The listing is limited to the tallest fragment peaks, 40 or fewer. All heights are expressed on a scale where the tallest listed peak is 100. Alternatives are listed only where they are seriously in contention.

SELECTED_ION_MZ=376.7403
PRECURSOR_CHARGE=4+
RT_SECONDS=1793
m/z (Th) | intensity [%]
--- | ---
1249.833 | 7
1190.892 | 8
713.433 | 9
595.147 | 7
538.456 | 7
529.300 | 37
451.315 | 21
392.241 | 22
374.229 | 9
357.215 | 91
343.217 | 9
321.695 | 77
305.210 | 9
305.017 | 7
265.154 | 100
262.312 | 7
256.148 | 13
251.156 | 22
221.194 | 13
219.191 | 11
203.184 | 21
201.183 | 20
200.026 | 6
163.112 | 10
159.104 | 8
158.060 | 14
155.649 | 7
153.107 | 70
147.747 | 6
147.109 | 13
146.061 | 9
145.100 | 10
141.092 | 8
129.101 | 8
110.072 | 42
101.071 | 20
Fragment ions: immonium Q = 101.071, immonium H = 110.072, b2-H2O²⁺ = 256.148, b2²⁺ = 265.154, tag ion = 305.210, b3²⁺ = 321.695, b4²⁺ = 357.215, b1 = 392.241, y1 = 451.315, b2 = 529.300
Peptide candidates:
1) [iTRAQ8plex]-SHLAIVQK[iTRAQ8plex] (95%)
Formula: C54[13C]14H118N18[15N]2O17
Share of listed intensity explained: 57%
Cleavages seen: 5 of 7
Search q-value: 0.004
Neutral mass: 1502.932 Da
Residues whose order the peaks leave open: I5-Q7

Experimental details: The sample analysed here came from Capra hircus. Sample conditions: strain: Anhui white goat; material: ovary; itraq mix: prepubertal and pubertal ovaries. For digestion, trypsin was used. Acquisition instrument: Q Exactive HF.